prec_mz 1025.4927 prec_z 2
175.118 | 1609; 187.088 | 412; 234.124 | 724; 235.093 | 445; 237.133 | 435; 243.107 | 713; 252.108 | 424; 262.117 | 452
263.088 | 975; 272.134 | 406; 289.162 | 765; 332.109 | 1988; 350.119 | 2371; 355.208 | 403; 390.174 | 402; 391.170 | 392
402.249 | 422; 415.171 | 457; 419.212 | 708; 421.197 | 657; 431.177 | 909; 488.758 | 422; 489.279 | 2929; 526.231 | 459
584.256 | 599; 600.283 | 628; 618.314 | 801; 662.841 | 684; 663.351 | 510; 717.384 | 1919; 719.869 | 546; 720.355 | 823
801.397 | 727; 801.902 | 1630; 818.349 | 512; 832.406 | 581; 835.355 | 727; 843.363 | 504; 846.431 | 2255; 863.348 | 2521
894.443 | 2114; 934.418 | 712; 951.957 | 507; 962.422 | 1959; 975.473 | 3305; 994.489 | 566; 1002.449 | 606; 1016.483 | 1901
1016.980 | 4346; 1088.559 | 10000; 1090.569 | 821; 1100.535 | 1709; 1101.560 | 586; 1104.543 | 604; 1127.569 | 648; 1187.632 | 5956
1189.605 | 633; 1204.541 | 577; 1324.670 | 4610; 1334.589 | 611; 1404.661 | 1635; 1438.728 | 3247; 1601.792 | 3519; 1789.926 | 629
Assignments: 175.118 = y1 +R, 289.162 = y2 +N, 402.249 = y3 +L, 489.279 = y4 +S, 618.314 = y5 +E, 717.384 = y6 +V, 846.431 = y7 +E, 975.473 = y8 +E, 1088.559 = y9 +L, 1187.632 = y10 +V, 1324.670 = y11 +H, 662.841 = y11++, 1438.728 = y12 +N, 719.869 = y12++, 1601.792 = y13 +Y, 801.397 = y13++, 894.443 = y15++ +SV, 263.088 = b2 +MM, 350.119 = b3 +S, 863.348 = b7, 962.422 = b8 +V, 1204.541 = b10 +LE, 272.134 = y2-NH3, 332.109 = b3-H2O, 431.177 = b4-H2O, 235.093 = a2, 835.355 = a7, 1016.483 = p-H2O++, 1016.980 = p-NH3++, 237.133 = int. HV, 252.108 = int. NH, 415.171 = int. YNH
Sequence: MMSVYNHVLEEVESLNR
Assignment confidence: firm
Formula: C87H140N24O29S2 | Calculated mass: 2048.9659 Da | Matched intensity: 75% | Bond coverage: 15 of 16 | From protein: Integrator complex subunit 7 (INTS7, Q9NVH2) | Protein's organism: Homo sapiens | Residues whose order the peaks leave open: none

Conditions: Species: Homo sapiens. The sample: strain: LoVo. Digestion was done with trypsin. Peptide fragmentation: HCD.